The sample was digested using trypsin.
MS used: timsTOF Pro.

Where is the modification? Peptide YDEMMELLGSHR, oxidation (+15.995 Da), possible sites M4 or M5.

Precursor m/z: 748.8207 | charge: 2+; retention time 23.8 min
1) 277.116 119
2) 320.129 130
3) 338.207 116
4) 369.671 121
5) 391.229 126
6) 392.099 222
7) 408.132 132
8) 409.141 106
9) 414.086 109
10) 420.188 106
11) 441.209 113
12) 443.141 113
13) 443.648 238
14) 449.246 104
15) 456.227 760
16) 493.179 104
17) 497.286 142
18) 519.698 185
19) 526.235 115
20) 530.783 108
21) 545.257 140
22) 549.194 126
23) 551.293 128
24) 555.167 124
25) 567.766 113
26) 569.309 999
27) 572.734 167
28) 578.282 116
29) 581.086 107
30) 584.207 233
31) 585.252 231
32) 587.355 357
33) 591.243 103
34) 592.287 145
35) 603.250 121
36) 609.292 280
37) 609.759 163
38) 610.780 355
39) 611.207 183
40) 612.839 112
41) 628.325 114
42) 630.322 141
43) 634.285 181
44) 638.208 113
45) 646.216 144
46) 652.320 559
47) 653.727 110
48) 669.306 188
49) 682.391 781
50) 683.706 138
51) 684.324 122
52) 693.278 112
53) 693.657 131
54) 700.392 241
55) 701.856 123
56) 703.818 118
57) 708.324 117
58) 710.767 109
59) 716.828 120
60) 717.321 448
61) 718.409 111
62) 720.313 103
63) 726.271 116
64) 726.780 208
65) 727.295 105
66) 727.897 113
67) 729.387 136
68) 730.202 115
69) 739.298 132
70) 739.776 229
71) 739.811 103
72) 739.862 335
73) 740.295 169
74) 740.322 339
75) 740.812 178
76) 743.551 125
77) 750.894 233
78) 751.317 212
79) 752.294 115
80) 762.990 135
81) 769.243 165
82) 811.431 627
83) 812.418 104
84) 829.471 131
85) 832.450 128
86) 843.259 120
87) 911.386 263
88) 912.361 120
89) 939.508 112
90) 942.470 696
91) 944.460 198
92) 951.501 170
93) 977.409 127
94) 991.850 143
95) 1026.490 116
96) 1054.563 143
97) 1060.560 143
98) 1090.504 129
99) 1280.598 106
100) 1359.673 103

There is a fit between b4 at 555.167 and y8 at 942.470 and M4, and none between b4 at 555.167 and y8 at 942.470 and M5. With the modification at M4, the peptide reads YDEM[+15.9949]MELLGSHR.

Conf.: near certain
What each peak is: 569.309 is y5 | 682.391 is y6 | 456.227 is y4 | 942.470 is y8 | 811.431 is y7 | 545.257 is y9 2+ | 408.132 is b3 | 551.293 is y5-H2O | 977.409 is b8-CH4SO | 555.167 is b4 | 739.811 is p-H2O 2+